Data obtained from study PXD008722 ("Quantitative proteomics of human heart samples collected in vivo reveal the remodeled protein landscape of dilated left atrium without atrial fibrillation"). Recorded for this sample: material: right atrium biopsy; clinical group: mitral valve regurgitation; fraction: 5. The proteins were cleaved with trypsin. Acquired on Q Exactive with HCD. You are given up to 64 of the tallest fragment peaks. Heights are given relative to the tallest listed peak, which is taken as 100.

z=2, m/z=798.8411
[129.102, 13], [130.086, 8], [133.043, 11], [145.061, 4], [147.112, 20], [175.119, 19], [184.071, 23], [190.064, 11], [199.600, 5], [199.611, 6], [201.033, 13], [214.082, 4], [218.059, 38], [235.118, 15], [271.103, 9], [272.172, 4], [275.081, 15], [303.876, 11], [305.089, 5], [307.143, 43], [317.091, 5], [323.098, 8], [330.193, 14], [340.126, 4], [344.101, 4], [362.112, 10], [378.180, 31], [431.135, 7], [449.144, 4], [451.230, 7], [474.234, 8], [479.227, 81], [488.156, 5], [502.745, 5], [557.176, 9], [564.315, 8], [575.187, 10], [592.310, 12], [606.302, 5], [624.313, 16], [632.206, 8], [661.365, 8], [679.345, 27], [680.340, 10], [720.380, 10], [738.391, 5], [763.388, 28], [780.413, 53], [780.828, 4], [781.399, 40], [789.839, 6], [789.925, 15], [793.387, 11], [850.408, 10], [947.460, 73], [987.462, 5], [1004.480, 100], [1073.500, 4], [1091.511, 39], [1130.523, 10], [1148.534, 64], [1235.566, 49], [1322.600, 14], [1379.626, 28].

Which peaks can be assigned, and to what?
147.11 y1 +K
307.14 y2 +C[+57.0215]
378.18 y3 +A
479.23 y4 +T
592.31 y5 +I
679.35 y6 +S
793.39 y7 +N
850.41 y8 +G
947.46 y9 +P
474.23 y9(2+)
1004.48 y10 +G
502.75 y10(2+)
1091.51 y11 +S
1148.53 y12 +G
1235.57 y13 +S
1322.60 y14 +S
1379.63 y15 +G
218.06 b2 +GC[+57.0215]
275.08 b3 +G
362.11 b4 +S
449.14 b5 +S
129.10 y1-H2O
130.09 y1-NH3
987.46 y10-NH3
1073.50 y11-H2O
1130.52 y12-H2O
344.10 b4-H2O
431.14 b5-H2O
488.16 b6-H2O
575.19 b7-H2O
632.21 b8-H2O
190.06 a2
789.84 p-H2O(2+)
145.06 GS internal
305.09 C[+57.0215]GS internal
133.04 imm(C(cam))

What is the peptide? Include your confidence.
1. GC[+57.0215]GSSGSGPGNSITAC[+57.0215]K 99%

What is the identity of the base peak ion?
The peak at m/z 1004.480 is y10: the last 10 residues (GPGNSITACK), charge 1+.